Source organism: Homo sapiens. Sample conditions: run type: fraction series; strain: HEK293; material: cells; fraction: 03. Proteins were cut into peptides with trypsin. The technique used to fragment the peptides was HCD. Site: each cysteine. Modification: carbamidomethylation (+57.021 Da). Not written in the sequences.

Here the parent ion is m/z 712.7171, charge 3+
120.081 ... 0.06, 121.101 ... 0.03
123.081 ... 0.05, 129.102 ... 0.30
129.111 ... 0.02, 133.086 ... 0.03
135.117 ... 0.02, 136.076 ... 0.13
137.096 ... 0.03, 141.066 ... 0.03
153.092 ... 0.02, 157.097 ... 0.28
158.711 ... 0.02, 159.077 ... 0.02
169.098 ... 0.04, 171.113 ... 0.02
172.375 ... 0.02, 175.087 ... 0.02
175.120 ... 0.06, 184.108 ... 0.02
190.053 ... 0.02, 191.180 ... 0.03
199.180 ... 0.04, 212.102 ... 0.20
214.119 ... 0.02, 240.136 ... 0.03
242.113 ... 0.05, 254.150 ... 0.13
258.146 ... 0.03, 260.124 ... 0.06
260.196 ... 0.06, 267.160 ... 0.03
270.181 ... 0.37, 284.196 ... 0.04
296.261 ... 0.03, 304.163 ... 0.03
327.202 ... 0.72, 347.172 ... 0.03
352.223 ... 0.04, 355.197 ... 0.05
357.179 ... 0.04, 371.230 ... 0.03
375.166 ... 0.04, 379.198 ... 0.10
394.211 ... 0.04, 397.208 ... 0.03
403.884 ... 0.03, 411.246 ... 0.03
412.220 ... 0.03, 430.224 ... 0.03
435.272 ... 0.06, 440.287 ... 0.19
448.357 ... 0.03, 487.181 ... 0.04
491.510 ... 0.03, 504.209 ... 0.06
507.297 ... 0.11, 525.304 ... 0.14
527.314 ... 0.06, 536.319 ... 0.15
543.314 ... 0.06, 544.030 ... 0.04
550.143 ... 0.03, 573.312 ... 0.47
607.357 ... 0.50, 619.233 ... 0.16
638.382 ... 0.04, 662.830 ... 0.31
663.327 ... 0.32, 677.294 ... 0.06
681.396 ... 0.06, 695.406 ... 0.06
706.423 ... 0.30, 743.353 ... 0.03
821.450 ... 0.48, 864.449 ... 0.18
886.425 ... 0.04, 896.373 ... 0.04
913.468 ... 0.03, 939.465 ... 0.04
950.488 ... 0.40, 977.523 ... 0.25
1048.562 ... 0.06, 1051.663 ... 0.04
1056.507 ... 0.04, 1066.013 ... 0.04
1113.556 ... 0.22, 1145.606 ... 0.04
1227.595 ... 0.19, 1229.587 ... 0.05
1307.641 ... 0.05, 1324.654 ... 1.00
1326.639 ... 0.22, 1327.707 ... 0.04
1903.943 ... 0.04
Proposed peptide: [+43.0058]-LIGLSATLPNYEDVATFLR, secure
PTMs: carbamylation on the N-terminus; Elemental formula: C97H154N24O30; Calculated mass: 2135.1263 Da; Error: +1.5 ppm; Protein's organism: Homo sapiens; Observed mass: 2135.129 Da
Fragment assignments: y11 = 1324.65, b3 = 327.20, y5 = 607.36, y7 = 821.45, y8 = 950.49, b2 = 270.18, y11++ M+1 = 663.33, y11++ = 662.83, y6 = 706.42, a1 = 129.10, b1 = 157.10, y9 = 1113.56, internal PN = 212.10, b4 = 440.29, y10 = 1227.60, internal PNYED = 619.23, y4 = 536.32, immonium Y = 136.08, immonium F = 120.08, y3 = 435.27, y1 = 175.12, b7-H2O = 681.40, internal PNYE = 504.21, b5 = 527.31, internal SAT = 260.12, internal SAT-H2O = 242.11, internal PNY = 375.17, internal IGL = 284.20, internal SA-H2O = 141.07, internal GLS = 258.15, internal IGLS = 371.23, internal GLS-H2O = 240.14, internal IG = 171.11, internal SA = 159.08, internal PN-CO = 184.11